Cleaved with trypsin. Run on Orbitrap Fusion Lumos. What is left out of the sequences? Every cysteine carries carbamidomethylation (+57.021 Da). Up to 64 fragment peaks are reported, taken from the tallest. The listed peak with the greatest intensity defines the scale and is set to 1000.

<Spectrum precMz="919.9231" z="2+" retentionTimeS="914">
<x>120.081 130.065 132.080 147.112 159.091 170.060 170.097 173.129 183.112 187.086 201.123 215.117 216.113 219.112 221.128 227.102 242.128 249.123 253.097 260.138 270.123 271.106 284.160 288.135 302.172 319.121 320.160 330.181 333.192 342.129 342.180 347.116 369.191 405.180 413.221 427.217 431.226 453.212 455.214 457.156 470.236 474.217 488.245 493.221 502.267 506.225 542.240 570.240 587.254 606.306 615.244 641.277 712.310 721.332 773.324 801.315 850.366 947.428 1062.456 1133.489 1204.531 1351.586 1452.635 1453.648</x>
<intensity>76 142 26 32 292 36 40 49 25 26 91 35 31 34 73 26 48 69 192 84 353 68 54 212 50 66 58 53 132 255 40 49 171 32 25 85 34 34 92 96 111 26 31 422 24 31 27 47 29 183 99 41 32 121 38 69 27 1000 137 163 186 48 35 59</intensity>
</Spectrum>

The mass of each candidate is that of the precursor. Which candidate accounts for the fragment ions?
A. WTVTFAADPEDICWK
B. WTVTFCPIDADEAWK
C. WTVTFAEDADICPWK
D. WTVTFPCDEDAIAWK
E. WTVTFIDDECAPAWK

Choice A, WTVTFAADPEDICWK.

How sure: 99%
Fragment assignments: 147.112 y1, 333.192 y2, 493.221 y3, 606.306 y4, 721.332 y5, 947.428 y7, 474.217 y7^2, 1062.456 y8, 1133.489 y9, 1204.531 y10, 1351.586 y11, 1452.635 y12, 288.135 b2, 488.245 b4, 270.123 b2-H2O, 369.191 b3-H2O, 470.236 b4-H2O, 260.138 a2, 173.129 internal-TV-CO, 183.112 internal-TV-H2O, 201.123 internal-TV, 219.112 internal-FA, 221.128 internal-TF-CO, 227.102 internal-PE, 249.123 internal-TF, 284.160 internal-TVT-H2O, 302.172 internal-TVT, 319.121 internal-CW-CO, 320.160 internal-TFA, 342.129 internal-DPE, 347.116 internal-CW, 455.214 internal-PEDI, 457.156 internal-DPED, 615.244 internal-PEDIC, 120.081 immonium F, 159.091 immonium W, 1453.648 y12 isotope